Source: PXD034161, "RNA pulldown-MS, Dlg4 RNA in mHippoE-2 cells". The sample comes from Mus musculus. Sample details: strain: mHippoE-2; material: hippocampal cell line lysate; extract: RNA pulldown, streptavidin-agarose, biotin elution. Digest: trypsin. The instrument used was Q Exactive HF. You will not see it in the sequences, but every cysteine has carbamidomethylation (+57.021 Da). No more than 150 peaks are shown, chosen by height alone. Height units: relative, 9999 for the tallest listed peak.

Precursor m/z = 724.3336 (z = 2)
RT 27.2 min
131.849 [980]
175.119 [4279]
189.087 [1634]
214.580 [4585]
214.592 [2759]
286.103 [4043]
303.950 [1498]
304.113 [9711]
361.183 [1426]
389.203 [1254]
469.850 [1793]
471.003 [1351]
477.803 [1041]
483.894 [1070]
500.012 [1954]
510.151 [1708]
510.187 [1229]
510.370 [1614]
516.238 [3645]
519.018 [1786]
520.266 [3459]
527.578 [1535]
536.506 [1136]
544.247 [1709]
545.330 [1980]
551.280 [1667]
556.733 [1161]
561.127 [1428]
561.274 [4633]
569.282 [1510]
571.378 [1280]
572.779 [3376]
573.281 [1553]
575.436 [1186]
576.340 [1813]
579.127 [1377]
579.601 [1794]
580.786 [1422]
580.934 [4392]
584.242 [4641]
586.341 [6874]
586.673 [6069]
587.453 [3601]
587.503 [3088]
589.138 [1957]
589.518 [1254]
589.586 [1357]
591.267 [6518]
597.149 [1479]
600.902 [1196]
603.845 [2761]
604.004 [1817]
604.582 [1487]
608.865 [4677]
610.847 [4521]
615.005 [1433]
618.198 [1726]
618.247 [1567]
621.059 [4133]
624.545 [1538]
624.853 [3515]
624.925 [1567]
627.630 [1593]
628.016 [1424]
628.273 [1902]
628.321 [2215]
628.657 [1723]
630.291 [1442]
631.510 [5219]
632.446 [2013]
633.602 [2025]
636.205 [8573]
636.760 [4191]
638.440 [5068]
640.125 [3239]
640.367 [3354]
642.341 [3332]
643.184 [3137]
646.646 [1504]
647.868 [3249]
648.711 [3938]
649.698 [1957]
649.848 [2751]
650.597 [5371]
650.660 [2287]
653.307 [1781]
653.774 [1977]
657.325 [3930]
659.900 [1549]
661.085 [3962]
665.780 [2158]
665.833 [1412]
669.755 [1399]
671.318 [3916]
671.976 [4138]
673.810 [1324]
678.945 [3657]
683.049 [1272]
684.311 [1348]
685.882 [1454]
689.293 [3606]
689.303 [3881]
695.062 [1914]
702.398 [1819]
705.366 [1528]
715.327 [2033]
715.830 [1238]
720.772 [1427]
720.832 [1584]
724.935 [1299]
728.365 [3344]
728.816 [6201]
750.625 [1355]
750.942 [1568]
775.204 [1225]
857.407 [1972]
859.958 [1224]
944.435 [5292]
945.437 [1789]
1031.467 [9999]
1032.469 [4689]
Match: TSDLSSEAHCGKR
Probability correct: 0.99
PTMs: only the fixed ones
Error: +0.3 ppm
Share of listed intensity explained: 24%
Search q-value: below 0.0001
Precursor neutral mass: 1446.653 Da
Labelled peaks:
y1: 175.119
b2: 189.087
b3-18: 286.103
b3: 304.113
y9^2: 516.238
y4: 520.266
y10^2: 572.779
y10^2 M+1: 573.281
b6: 591.267
b12-18^2: 628.273
y11^2: 630.291
y5: 657.325
y12^2: 673.810
prec-18^2: 715.327
prec-18^2 M+1: 715.830
y6: 728.365
y7: 857.407
y8: 944.435
y8 M+1: 945.437
y9: 1031.467
y9 M+1: 1032.469